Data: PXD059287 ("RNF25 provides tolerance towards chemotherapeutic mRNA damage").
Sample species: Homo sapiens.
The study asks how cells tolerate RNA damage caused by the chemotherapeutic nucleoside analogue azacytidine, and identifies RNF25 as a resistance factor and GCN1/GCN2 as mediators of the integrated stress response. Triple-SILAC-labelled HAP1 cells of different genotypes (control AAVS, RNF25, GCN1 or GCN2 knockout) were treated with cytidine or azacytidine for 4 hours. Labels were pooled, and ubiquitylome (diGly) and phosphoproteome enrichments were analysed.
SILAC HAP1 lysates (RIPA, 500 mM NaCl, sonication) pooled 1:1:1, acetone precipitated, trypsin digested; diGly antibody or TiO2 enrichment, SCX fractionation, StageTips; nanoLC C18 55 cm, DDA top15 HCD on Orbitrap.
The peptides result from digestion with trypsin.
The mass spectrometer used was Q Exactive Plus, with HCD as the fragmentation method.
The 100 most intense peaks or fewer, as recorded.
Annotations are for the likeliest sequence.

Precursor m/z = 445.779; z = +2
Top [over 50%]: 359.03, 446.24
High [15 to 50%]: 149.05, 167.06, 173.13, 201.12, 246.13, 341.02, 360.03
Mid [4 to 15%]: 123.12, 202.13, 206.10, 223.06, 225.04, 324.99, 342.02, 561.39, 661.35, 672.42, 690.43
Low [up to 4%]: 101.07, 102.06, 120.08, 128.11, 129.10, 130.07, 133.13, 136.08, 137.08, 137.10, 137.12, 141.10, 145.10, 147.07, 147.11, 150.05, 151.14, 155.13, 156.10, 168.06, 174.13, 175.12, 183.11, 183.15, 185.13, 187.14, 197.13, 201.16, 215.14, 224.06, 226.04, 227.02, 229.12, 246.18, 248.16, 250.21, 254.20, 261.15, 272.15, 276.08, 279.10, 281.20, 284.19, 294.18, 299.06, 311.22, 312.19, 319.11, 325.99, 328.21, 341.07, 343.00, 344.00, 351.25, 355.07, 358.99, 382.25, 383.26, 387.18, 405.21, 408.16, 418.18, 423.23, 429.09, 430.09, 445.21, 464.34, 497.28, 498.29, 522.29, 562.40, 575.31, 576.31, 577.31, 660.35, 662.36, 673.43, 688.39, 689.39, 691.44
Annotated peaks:
y1	151.14
y2	250.21
y3	351.25
y4	464.34
y5	561.39
y5 2+	281.20
y6	690.43
b2	201.12
y1-H2O	133.13
y6-H2O	672.42
b2-H2O	183.11
b5-H2O	522.29
a2	173.13
int(PLT-H2O)	294.18
int(PLT)	312.19
imm(E)	102.06
a2 isotope	174.13
b2 isotope	202.13
y5 isotope	562.40
y6-H2O isotope	673.43
y6 isotope	691.44
Best hit: TVEPLTVK(+4)
Reliability: 85%
Modified residues: a SILAC label on K8; Calculated monoisotopic mass: 889.5422 Da; Source protein: BEN domain-containing protein 7 (BEND7, Q8N7W2); Location: 225-232; Taxon: Homo sapiens; Order not fixed by the main ion series: T1-V2